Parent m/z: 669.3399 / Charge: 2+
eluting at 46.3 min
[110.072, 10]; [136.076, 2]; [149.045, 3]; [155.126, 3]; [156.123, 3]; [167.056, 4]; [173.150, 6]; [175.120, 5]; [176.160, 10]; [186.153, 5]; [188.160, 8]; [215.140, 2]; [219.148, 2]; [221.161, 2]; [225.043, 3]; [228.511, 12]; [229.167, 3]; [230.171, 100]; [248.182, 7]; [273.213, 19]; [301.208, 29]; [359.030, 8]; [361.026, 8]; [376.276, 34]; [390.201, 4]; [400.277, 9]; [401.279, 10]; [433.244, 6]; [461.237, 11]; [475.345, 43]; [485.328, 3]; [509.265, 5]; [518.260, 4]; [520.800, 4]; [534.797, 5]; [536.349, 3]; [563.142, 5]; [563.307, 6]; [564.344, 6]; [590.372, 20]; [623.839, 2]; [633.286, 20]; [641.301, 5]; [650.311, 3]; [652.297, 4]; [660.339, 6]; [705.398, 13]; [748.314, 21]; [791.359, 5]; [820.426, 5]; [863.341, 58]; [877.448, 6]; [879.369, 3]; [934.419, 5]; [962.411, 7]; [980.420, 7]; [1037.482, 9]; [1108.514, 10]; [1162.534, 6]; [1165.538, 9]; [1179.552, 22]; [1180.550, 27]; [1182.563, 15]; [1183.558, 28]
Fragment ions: 376.276 is y1, 475.345 is y2, 590.372 is y3, 705.398 is y4, 820.426 is y5, 877.448 is y6, 1037.482 is y7, 301.208 is b1, 461.237 is b2, 518.260 is b3, 633.286 is b4, 748.314 is b5, 863.341 is b6, 962.411 is b7, 273.213 is a1, 433.244 is a2, 934.419 is a7, 660.339 is precursor-H2O²⁺, 230.171 is intact tag
Peptide call: [+229.1629]-AC[+57.0215]GDDDVK[+229.1629] - 0.99
Modifications: a TMT 6/10/11-plex tag on the N-terminus, carbamidomethylation on C2 and a TMT 6/10/11-plex tag on K8 | Chemical formula: C49[13C]8H94N12[15N]2O20S | Theoretical neutral mass: 1336.6699 Da | Error: -3.4 ppm | Bonds covered: 7 of 7 | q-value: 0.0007 | Precursor neutral mass: 1336.665 Da

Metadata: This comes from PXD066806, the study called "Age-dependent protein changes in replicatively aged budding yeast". Species sampled: Saccharomyces cerevisiae. Sample conditions: strain: BY4743 (diploid); material: isolated nuclei. Digestion protease: trypsin. Source instrument: Q Exactive.